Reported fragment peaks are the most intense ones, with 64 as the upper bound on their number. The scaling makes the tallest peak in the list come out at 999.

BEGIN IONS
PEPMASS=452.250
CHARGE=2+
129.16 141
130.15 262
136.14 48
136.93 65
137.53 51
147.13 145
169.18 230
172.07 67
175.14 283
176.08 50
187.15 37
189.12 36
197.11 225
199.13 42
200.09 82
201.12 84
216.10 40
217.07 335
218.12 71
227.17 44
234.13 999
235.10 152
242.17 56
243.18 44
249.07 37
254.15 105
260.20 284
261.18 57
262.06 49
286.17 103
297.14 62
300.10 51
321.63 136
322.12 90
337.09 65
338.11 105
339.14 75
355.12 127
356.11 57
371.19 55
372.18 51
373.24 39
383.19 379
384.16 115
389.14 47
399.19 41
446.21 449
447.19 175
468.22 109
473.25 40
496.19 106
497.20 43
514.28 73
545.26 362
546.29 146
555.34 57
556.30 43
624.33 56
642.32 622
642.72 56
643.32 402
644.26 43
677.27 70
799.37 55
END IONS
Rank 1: NFPVGELK
Probability: 99%
Molecular formula: C42H66N10O12
Theoretical neutral mass: 902.4862 Da
Source protein: Aspartate-semialdehyde dehydrogenase (asd, Q118P3)
Residues: 28-35
Taxon: Trichodesmium erythraeum
Observed mass: 902.485 Da
Stretches of unproven order: N1-F2
Annotated peaks:
147.13 → y1
260.20 → y2
389.14 → y3
446.21 → y4
545.26 → y5
642.32 → y6
321.63 → y6²⁺
262.06 → b2
644.26 → b6
242.17 → y2-H2O
371.19 → y3-H2O
624.33 → y6-H2O
234.13 → a2
447.19 → y4+i
546.29 → y5+i

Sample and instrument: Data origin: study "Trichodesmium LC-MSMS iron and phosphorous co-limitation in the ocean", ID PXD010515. The sample is from Trichodesmium erythraeum IMS101. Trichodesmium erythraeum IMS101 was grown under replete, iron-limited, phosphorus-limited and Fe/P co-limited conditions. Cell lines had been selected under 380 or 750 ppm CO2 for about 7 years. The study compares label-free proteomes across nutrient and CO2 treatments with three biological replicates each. Experimental condition: strain: IMS101. The proteins were cleaved with trypsin. The spectra were recorded on Orbitrap Fusion. Fragments were measured at unit resolution, so match them within 0.5 m/z.